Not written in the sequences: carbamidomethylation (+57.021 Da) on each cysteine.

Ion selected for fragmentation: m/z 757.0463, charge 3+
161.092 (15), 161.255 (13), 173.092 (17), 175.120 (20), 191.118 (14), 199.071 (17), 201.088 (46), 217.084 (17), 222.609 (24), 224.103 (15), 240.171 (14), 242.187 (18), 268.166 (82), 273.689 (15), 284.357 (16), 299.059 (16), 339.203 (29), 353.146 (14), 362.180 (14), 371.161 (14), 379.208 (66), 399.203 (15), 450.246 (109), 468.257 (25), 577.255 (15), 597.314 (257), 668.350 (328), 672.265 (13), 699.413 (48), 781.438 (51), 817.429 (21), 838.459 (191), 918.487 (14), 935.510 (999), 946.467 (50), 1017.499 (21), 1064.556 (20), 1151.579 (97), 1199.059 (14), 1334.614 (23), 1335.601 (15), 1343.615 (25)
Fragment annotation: 175.12 [y1 +R], 379.21 [y3 +FG], 450.25 [y4 +A], 597.31 [y5 +F], 668.35 [y6 +A], 781.44 [y7 +L], 838.46 [y8 +G], 935.51 [y9 +P], 468.26 [y9^2+], 1064.56 [y10 +E], 1151.58 [y11 +S], 242.19 [b2 +IK], 817.43 [b7], 946.47 [b8 +E], 1017.50 [b9 +A], 1334.61 [b12 +TSE], 362.18 [y3-17], 918.49 [y9-17], 339.20 [b3-17], 173.09 [internal-AT], 199.07 [internal-SE-18], 201.09 [internal-AE], 217.08 [internal-SE], 268.17 [internal-PGL]
Interpretation: IKNQDFAEATSEPGLAFAFGR
Confidence in the match: 99%
Next best: nothing close
Modified residues: none
Chemical formula: C102H153N27O32
Calculated monoisotopic mass: 2268.1175 Da
Mass error: -0.2 ppm
Intensity explained: 89%
Measured neutral mass: 2268.117 Da
Order not shown by the fragments: I1-K2, N3-A7, F19-G20

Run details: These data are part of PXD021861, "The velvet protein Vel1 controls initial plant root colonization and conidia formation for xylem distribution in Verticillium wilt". The sample was prepared from Verticillium dahliae JR2. Sample details: strain: JR2; material: mycelium; medium: potato dextrose medium; time: 72 h growth; extract: GFP-Trap affinity pull-down. enzyme=trypsin. Acquisition instrument: Q Exactive HF. Fragment peaks have been charge-reduced to 1+ wherever their charge could be determined.